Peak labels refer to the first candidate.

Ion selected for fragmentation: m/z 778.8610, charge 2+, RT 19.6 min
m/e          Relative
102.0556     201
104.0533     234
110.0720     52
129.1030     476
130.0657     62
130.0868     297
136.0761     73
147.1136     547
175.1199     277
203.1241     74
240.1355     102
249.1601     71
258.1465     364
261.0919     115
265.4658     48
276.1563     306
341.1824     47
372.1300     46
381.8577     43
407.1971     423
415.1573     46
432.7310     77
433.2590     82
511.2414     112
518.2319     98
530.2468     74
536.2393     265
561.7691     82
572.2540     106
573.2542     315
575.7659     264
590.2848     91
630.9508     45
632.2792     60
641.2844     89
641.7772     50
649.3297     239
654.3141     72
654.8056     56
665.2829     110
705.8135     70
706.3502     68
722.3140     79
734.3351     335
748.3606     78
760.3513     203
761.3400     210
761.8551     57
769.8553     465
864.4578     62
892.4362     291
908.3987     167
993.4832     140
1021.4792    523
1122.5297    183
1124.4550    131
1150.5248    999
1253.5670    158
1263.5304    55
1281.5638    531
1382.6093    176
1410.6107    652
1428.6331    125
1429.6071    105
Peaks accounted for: 147.1136: y1 | 276.1563: y2 | 407.1971: y3 | 536.2393: y4 | 665.2829: y5 | 908.3987: y7 | 1124.4550: y9 | 722.3140: y11²⁺ | 433.2590: b3 | 649.3297: b5 | 706.3502: b6 | 892.4362: b7 | 1021.4792: b8 | 511.2414: b8²⁺ | 1150.5248: b9 | 575.7659: b9²⁺ | 1281.5638: b10 | 641.2844: b10²⁺ | 1410.6107: b11 | 705.8135: b11²⁺ | 129.1030: y1-H2O | 130.0868: y1-NH3 | 258.1465: y2-H2O | 518.2319: y4-H2O | 1263.5304: b10-H2O | 632.2792: b10-H2O²⁺ | 249.1601: a2 | 993.4832: a8 | 1122.5297: a9 | 1253.5670: a10 | 1382.6093: a11 | 769.8553: prec-H2O²⁺ | 261.0919: internal EM | 102.0556: E immonium | 104.0533: M immonium | 136.0761: Y immonium
Assignment: LYRSEGWEEMEK
Assignment confidence: 0.99
Next best: nothing close
Mods: none
Monoisotopic mass: 1555.6977 Da
Precursor error: +6.3 ppm
Matched intensity: 76%
Observed mass: 1555.707 Da

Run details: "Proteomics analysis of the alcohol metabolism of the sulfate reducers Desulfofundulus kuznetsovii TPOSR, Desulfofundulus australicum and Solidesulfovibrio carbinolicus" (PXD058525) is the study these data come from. Protease used: trypsin. Spectra were acquired by HCD fragmentation; the instrument was Orbitrap Exploris 480.